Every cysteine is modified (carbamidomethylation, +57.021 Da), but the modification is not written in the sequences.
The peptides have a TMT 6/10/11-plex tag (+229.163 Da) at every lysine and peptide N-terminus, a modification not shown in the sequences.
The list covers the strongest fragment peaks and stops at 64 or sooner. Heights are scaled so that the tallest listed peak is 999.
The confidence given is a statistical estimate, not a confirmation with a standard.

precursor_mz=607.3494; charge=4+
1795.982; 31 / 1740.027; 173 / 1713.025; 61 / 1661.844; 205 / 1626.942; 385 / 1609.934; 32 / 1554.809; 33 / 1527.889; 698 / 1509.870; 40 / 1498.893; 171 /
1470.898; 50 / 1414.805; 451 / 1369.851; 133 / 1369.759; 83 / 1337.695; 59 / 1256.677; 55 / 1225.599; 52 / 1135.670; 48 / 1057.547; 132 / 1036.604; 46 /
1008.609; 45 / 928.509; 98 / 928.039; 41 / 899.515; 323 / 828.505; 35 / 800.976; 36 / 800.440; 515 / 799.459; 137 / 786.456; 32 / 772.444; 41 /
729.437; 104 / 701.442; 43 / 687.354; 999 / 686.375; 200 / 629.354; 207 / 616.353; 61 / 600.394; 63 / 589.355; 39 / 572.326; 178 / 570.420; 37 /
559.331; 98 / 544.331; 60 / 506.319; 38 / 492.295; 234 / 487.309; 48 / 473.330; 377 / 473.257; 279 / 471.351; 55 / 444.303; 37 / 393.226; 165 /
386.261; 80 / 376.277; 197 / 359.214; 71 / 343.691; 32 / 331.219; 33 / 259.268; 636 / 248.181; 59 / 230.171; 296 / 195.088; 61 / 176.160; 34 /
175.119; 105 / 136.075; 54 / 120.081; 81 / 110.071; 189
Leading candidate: ENVDLVIKEELGHVFAR (secure)
Modifications: only the fixed ones | Chemical formula: C104[13C]8H182N26[15N]2O31 | Calculated mass: 2425.3735 Da | Error: -2.1 ppm | Share of listed intensity explained: 64% | Backbone bonds with an ion: 15 of 16 | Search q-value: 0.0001 | Source protein: Galactose-1-phosphate uridylyltransferase (galT, P39575) | Taxon: Bacillus subtilis | Observed mass: 2425.368 Da | Order taken from the database: F15-A16
Peak labels:
110.071 immonium H
120.081 immonium F
175.119 y1
195.088 internal-GH
230.171 tag ion
331.219 a1
343.691 y6++
359.214 b1
393.226 y3
471.351 internal-IK
473.257 b2
487.309 internal-KE
492.295 y4
544.331 a3
570.420 internal-VIK
572.326 b3
600.394 internal-IKE
616.353 internal-KEE
629.354 y5
686.375 y6
687.354 b4
729.437 internal-IKEE
772.444 a5
799.459 y7
800.440 b5
928.039 y14++
928.509 y8
1057.547 y9
1369.851 b8
1414.805 y10
1470.898 a9
1498.893 b9
1509.870 y11-H2O
1527.889 y11
1609.934 b10-H2O

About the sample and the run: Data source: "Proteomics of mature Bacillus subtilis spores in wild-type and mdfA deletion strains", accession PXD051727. The sample was obtained from Bacillus subtilis PY79. Recorded for this sample: strain: PY79; material: mature spores; extract: high pH reversed-phase peptide fraction; fraction: 4. Proteolysis was carried out with trypsin. Instrument: Orbitrap Fusion.